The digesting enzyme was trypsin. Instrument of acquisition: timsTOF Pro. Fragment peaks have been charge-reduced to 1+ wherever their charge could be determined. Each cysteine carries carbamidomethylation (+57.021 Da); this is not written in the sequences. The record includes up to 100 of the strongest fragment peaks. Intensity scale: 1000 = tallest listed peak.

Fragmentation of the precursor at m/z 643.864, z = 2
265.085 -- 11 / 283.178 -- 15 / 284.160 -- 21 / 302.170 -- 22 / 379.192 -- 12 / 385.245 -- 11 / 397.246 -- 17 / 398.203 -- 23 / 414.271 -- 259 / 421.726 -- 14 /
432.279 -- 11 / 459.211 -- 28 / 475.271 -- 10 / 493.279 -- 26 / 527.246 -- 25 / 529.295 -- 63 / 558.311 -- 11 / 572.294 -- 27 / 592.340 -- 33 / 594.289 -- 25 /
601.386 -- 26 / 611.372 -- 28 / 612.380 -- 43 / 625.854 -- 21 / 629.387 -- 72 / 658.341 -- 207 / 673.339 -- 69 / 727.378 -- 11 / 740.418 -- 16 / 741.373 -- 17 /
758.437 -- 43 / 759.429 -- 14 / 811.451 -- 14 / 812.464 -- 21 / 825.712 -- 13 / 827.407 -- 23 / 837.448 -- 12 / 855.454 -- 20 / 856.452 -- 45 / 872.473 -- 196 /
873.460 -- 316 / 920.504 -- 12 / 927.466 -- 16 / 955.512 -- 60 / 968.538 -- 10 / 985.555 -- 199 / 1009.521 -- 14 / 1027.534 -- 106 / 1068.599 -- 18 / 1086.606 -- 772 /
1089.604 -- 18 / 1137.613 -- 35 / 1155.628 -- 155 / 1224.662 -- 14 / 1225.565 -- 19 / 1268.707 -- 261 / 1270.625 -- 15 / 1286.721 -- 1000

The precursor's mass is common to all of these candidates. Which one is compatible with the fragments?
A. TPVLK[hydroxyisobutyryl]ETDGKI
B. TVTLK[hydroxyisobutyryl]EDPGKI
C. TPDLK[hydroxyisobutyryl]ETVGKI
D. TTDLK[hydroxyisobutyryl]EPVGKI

Answer B: TVTLK[hydroxyisobutyryl]EDPGKI.

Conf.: fairly high
Peak annotations:
| m/z | ion |
|---|---|
| 1286.721 | precursor+ |
| 1086.606 | y9+ |
| 873.460 | b7+ |
| 414.271 | y4+ |
| 658.341 | y6+ |
| 985.555 | y8+ |
| 872.473 | y7+ |
| 1155.628 | b10+ |
| 1027.534 | b9+ |
| 629.387 | b5+ |
| 529.295 | y5+ |
| 758.437 | b6+ |
| 1137.613 | b10-H2O+ |
| 459.211 | K[hydroxyisobutyryl]ED internal |
| 611.372 | b5-H2O+ |
| 572.294 | LK[hydroxyisobutyryl]ED internal |
| 493.279 | y8++ |
| 398.203 | DPGK internal |
| 302.170 | b3+ |
| 284.160 | b3-H2O+ |
| 855.454 | b7-H2O+ |
| 1068.599 | y9-H2O+ |
| 397.246 | b4-H2O+ |
| 740.418 | b6-H2O+ |
| 283.178 | PGK internal |
| 1009.521 | b9-H2O+ |
| 558.311 | TLK[hydroxyisobutyryl]E internal |
| 968.538 | y8-NH3+ |